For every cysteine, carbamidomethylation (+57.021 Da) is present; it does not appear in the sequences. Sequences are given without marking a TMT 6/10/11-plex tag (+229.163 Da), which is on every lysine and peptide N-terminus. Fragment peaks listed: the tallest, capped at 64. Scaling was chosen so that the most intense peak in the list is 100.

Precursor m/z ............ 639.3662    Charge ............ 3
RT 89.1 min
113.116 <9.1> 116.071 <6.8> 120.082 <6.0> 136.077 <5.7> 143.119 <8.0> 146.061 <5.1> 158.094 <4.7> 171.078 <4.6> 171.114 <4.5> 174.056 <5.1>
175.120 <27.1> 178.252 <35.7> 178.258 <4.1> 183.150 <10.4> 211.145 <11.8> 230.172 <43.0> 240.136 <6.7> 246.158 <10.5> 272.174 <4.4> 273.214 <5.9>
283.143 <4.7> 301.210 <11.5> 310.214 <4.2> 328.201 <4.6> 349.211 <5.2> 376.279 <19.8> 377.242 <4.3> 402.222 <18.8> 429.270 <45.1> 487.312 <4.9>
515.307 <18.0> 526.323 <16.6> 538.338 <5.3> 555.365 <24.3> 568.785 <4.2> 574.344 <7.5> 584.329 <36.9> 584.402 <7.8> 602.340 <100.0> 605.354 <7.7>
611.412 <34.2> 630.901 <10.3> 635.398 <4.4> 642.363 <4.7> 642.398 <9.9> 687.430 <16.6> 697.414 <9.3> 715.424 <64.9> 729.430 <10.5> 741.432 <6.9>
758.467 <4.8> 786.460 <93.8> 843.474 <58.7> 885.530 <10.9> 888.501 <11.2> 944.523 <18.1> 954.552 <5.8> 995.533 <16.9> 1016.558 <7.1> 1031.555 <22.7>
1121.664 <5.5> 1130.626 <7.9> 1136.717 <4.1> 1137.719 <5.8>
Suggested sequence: GDLSIAVSTGGSSPIVAR, 0.99
Elemental formula: C79[13C]4H143N22[15N]O28; Theoretical neutral mass: 1915.0577 Da; Precursor neutral mass: 1915.077 Da
Ion assignments: [(175.120, "y1"), (246.158, "y2"), (555.365, "y5"), (642.398, "y6"), (729.430, "y7"), (843.474, "y9"), (944.523, "y10"), (1031.555, "y11"), (402.222, "b2"), (515.307, "b3"), (602.340, "b4"), (715.424, "b5"), (786.460, "b6"), (885.530, "b7"), (1130.626, "b10"), (158.094, "y1-NH3"), (328.201, "y3-NH3"), (538.338, "y5-NH3"), (584.329, "b4-H2O"), (697.414, "b5-H2O"), (954.552, "b8-H2O"), (487.312, "a3"), (574.344, "a4"), (687.430, "a5"), (758.467, "a6"), (143.119, "internal AV-CO"), (171.114, "internal AV"), (183.150, "internal PI-CO"), (211.145, "internal PI"), (310.214, "internal PIV"), (230.172, "tag ion")]

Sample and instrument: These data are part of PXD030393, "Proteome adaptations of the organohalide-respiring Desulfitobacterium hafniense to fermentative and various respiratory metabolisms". The origin of the sample is Desulfitobacterium hafniense DCB-2. Sample details: strain: DCB-2; material: cells; extract: OFF-Gel peptide fraction; fraction: 06. Enzyme: trypsin. Fragmentation by HCD; spectra measured on Orbitrap Fusion Lumos.